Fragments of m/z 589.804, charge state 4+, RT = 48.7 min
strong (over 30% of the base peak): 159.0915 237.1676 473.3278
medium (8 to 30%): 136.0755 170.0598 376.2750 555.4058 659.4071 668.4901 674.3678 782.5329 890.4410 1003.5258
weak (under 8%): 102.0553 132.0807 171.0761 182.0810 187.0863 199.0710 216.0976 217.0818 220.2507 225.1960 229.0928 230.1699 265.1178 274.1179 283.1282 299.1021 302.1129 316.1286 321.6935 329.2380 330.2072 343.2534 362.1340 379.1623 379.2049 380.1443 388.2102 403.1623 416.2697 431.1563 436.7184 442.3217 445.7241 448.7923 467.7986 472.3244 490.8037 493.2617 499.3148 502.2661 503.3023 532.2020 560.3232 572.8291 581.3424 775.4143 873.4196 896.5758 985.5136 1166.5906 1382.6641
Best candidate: (tmt)-VSSGNTDLYTDWEWPK(tmt) (0.99)
Modified residues: a TMT 6/10/11-plex tag on the N-terminus and a TMT 6/10/11-plex tag on K16
Chemical formula: C102[13C]8H160N22[15N]2O33
Matched intensity: 73%
Bond coverage: 13 of 15
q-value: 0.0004
Species: Oceanidesulfovibrio marinus
Specificity: one end was not made by the enzyme
Order taken from the database: T10-D11, W12-E13
What each peak is: immonium E 102.0553; immonium Y 136.0755; immonium W 159.0915; TD-H2O internal 199.0710; NT internal 216.0976; TD internal 217.0818; intact tag 230.1699; y2++ 237.1676; YT internal 265.1178; DW-CO internal 274.1179; DW internal 302.1129; WE internal 316.1286; y3-NH3++ 321.6935; b1 329.2380; y3++ 330.2072; YTD-H2O internal 362.1340; y1 376.2750; YTD internal 380.1443; TDW internal 403.1623; b2 416.2697; DWE internal 431.1563; y2 473.3278; b3 503.3023; TDWE internal 532.2020; b4 560.3232; y3 659.4071; b5 674.3678; b6 775.4143; b7-NH3 873.4196; b7 890.4410; b8-H2O 985.5136; b8 1003.5258; b9 1166.5906; b11 1382.6641

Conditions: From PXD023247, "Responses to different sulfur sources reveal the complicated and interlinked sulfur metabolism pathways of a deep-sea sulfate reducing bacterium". This sample is of Oceanidesulfovibrio marinus origin. Proteolysis was carried out with trypsin. Acquisition: HCD on Q Exactive Plus.